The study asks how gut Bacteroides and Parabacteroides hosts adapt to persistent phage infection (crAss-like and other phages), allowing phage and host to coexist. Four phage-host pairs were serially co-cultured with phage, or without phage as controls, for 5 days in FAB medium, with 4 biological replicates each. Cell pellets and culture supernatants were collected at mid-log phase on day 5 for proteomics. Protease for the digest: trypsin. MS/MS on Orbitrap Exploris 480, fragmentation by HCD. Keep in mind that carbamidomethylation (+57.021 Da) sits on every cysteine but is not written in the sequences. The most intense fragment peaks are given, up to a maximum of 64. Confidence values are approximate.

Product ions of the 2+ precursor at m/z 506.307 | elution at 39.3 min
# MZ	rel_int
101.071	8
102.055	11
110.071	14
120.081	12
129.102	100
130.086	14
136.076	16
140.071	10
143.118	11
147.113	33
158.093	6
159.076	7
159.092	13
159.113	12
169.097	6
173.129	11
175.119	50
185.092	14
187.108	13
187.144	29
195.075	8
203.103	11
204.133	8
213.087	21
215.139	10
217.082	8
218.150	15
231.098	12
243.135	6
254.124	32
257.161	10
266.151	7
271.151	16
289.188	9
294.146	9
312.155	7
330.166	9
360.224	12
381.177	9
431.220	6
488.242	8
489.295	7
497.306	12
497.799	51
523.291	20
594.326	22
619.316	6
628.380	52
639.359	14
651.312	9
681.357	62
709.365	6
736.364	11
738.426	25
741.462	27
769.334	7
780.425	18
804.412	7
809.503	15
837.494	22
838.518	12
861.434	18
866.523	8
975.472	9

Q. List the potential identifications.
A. NRIPSAVVR (prob. 0.99)

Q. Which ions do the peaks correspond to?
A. {"y1-17": 158.093, "y1": 175.119, "b2-17": 254.124, "y2-17": 257.161, "b2": 271.151, "prec-18^2": 497.306, "prec-17^2": 497.799, "y6": 628.380, "b6": 639.359, "b7": 738.426, "y7": 741.462, "a8": 809.503, "b8": 837.494}
Probably mixed in: ETVSAYAAAK (2+), giving y1 147.113, y2 218.150, b2 231.098, y3 289.188, b3 330.166, y4 360.224, y5 523.291, y6 594.326, y7 681.357, y8 780.425